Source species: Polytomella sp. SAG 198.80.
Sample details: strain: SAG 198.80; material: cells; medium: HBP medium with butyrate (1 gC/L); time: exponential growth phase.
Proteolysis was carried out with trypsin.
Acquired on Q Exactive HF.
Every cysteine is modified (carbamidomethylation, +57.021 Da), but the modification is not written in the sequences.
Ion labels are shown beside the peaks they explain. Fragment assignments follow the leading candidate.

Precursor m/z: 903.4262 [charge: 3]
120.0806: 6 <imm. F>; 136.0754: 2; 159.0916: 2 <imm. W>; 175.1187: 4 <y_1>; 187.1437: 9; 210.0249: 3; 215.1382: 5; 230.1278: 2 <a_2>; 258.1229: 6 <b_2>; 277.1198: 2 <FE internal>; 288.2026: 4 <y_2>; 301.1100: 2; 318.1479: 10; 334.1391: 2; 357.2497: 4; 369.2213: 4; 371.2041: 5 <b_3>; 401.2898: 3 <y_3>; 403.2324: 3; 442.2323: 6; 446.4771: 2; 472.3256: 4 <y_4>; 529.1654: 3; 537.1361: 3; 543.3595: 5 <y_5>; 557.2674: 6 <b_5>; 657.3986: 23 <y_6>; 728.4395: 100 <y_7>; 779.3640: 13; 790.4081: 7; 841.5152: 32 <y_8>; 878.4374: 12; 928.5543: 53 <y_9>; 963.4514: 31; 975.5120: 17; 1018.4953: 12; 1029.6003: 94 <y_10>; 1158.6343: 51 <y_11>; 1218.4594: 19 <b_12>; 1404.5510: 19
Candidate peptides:
* WALADAGDGMDDANFETSIANAAILR (very high, 99%)
Mods: none
Chemical formula: C116H178N32O41S
Precursor mass error: +0.7 ppm
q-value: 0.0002
Observed mass: 2707.257 Da
Residues the ladder does not order: W1-A2, A4-D5, A6-D12, A13-F15